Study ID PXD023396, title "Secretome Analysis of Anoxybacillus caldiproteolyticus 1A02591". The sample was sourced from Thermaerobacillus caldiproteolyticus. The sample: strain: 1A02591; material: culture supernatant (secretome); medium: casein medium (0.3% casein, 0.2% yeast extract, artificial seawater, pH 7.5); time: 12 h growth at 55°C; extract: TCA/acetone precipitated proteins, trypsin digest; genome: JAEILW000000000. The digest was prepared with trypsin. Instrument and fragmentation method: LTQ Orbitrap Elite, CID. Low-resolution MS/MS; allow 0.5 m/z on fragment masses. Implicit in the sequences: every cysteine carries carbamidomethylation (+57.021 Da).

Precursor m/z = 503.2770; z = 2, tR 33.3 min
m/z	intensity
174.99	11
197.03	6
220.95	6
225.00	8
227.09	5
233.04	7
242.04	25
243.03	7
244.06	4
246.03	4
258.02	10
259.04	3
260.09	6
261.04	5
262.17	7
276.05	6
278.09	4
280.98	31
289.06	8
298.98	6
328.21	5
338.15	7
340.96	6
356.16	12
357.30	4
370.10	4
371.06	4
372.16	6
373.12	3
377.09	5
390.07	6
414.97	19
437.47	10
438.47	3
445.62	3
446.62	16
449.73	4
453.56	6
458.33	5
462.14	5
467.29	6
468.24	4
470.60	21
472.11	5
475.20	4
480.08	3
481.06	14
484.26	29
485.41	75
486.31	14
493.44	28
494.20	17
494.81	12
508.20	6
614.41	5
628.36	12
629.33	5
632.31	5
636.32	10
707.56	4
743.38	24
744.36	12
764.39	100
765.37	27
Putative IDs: {"IQGAQAVYR": "99%"}
Molecular formula: C44H72N14O13 | Theoretical neutral mass: 1004.5403 Da | Mass error: -0.9 ppm | Explained intensity: 29% | Source protein: Glyoxylase-like metal-dependent hydrolase (Beta-lactamase superfamily II) (HNR31_002097, A0A7V9Z7D7) | Location: 108-116 | Species: Thermaerobacillus caldiproteolyticus | Observed mass: 1004.539 Da
Matched peaks:
174.99	11	y(1)
197.03	6	unknown
220.95	6	unknown
225.00	8	b(2)-NH3
227.09	5	unknown
233.04	7	unknown
242.04	25	b(2)
243.03	7	unknown
244.06	4	unknown
246.03	4	unknown
258.02	10	unknown
259.04	3	unknown
260.09	6	unknown
261.04	5	unknown
262.17	7	unknown
276.05	6	unknown
278.09	4	unknown
280.98	31	unknown
289.06	8	unknown
298.98	6	unknown
328.21	5	unknown
338.15	7	y(2)
340.96	6	unknown
356.16	12	unknown
357.30	4	unknown
370.10	4	b(4)
371.06	4	unknown
372.16	6	unknown
373.12	3	unknown
377.09	5	unknown
390.07	6	unknown
414.97	19	unknown
437.47	10	unknown
438.47	3	unknown
445.62	3	unknown
446.62	16	y(8)²⁺
449.73	4	unknown
453.56	6	unknown
458.33	5	unknown
462.14	5	unknown
467.29	6	unknown
468.24	4	unknown
470.60	21	unknown
472.11	5	unknown
475.20	4	unknown
480.08	3	unknown
481.06	14	unknown
484.26	29	unknown
485.41	75	unknown
486.31	14	unknown
493.44	28	unknown
494.20	17	unknown
494.81	12	unknown
508.20	6	y(4)
614.41	5	unknown
628.36	12	unknown
629.33	5	unknown
632.31	5	unknown
636.32	10	y(5)
707.56	4	unknown
743.38	24	unknown
744.36	12	unknown
764.39	100	y(7)
765.37	27	y(7) M+1